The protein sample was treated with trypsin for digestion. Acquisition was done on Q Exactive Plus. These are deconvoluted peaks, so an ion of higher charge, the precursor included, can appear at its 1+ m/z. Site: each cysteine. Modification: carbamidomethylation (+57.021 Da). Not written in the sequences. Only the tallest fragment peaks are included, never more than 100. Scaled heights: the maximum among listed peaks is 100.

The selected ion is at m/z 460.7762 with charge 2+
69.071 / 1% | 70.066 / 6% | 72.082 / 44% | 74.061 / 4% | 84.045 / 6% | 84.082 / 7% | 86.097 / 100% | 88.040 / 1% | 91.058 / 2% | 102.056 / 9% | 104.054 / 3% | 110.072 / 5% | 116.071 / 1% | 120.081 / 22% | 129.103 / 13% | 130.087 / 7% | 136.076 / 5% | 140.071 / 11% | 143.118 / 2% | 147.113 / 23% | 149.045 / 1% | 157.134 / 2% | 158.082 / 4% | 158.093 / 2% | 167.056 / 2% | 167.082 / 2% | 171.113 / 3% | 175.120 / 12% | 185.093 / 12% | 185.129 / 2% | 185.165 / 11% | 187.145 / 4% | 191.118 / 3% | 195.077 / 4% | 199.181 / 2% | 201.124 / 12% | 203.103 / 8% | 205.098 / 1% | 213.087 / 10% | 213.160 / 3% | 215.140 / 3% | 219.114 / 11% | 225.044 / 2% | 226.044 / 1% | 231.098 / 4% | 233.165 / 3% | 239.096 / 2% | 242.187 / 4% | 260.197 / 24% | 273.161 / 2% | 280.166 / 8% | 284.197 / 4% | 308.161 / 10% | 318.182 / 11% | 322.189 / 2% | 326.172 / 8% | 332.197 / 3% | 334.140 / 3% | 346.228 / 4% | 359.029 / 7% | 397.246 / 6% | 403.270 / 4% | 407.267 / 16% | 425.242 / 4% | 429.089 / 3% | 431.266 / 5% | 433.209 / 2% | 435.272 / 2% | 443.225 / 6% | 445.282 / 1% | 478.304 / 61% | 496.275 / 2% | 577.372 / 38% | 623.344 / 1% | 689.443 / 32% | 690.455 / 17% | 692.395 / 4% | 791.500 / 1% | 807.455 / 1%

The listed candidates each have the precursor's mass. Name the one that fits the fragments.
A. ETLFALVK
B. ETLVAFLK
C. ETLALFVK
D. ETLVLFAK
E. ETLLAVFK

ETLVAFLK, option B. The b and y ions that match come to 5 for A, 8 for B, 5 for C, 6 for D and 5 for E.

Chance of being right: 99%
Peak labels: imm V (72.082) | imm T (74.061) | imm E-18 (84.045) | imm K-17 (84.082) | imm L/I (86.097) | a1 (102.056) | imm F (120.081) | y1-18 (129.103) | y1-17 (130.087) | internal VA-28 (143.118) | y1 (147.113) | internal VA (171.113) | internal LV-28 (185.165) | internal TL-28 (187.145) | internal AF-28 (191.118) | a2 (203.103) | b2-18 (213.087) | internal LV (213.160) | internal TL (215.140) | internal AF (219.114) | b2 (231.098) | y2-18 (242.187) | y2 (260.197) | internal LVA (284.197) | internal VAF (318.182) | b3-18 (326.172) | internal AFL (332.197) | y3 (407.267) | b4-18 (425.242) | internal LVAF (431.266) | y4 (478.304) | b5-18 (496.275) | y5 (577.372) | y6 (690.455) | y7 (791.500)